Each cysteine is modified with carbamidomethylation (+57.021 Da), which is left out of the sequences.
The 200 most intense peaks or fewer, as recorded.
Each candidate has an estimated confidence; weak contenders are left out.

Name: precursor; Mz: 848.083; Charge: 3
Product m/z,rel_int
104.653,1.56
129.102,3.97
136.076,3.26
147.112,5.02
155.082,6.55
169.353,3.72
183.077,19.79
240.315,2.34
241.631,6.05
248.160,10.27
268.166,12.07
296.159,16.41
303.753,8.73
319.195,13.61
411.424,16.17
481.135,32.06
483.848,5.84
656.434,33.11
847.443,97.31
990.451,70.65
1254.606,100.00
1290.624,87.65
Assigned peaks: y1 +K at 147.112; y2 +T at 248.160; y3 +A at 319.195; y4^2+ +Y at 241.631; y12 at 1254.606; b2 +(fo)-GP at 183.077; b3 +L at 296.159; b9 at 990.451; y1-H2O at 129.102; a2 at 155.082; a3 at 268.166; imm(Y) at 136.076
Suggested sequence: (fo)-GPLQNLSDHLANPGTNNAFAYATK (tentative, 40%); else another sequence or form (tentative, 60%)
Precursor neutral mass: 2541.227 Da

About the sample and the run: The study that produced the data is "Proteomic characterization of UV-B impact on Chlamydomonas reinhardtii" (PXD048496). The sample originates from Chlamydomonas reinhardtii. Peptides were generated by digestion with trypsin. The measurements were made on Q Exactive HF.